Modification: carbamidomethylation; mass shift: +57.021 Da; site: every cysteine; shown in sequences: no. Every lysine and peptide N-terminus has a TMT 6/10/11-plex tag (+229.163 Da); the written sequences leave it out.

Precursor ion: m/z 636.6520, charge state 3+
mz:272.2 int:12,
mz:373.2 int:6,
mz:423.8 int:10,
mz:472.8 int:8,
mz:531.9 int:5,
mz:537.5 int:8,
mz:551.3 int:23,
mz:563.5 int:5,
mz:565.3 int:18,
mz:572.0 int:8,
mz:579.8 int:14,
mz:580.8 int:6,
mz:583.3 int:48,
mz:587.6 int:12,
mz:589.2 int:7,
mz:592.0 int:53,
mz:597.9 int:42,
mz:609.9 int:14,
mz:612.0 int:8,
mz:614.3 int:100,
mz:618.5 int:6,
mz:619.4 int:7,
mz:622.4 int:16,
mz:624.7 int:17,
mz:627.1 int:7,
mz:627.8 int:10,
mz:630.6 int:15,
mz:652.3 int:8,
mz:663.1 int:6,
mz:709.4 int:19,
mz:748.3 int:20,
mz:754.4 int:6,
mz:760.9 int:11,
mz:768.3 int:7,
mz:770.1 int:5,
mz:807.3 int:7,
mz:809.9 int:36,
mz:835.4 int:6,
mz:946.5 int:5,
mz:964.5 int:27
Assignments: 272.2 is y2 +PR, 373.2 is y3 +T, 583.3 is y5 +PL, 807.3 is y7 +GS(+79.97), 472.8 is y8^2 +H, 537.5 is y9^2 +E, 619.4 is b3 +IYL, 748.3 is b4 +E, 835.4 is b5 +S, 964.5 is b6 +E, 551.3 is b7^2 +H, 579.8 is b8^2 +G, 768.3 is b11^2 +S(+79.97)PL, 565.3 is y5-H2O, 652.3 is y6-H3PO4, 709.4 is y7-H3PO4, 423.8 is y8-H3PO4^2, 531.9 is y10-H3PO4^2, 946.5 is b6-H2O, 614.3 is b9-H3PO4^2, 663.1 is b10-H3PO4^2, 770.1 is b12-H3PO4^2, 809.9 is b12-H2O^2, 630.6 is parent-H2O^3
Rank 1: IYLESEHGS(+79.97)PLTPR
Assignment confidence: confident
Mods: phosphorylation on S9 | Intensity explained: 65% | Cleavages seen: 9 of 13 | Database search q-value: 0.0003 | Observed mass: 1906.934 Da | Residues the ladder does not order: I1-L3, P10-L11, P13-R14

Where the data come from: Derived from Homo sapiens. The sample: strain: HEK293T; material: cells; extract: phosphopeptide enrichment (Fe-NTA); fraction: 5. Protease for the digest: trypsin. These are CID spectra acquired on Orbitrap Fusion Lumos. Fragments were measured at unit resolution, so match them within 0.5 m/z.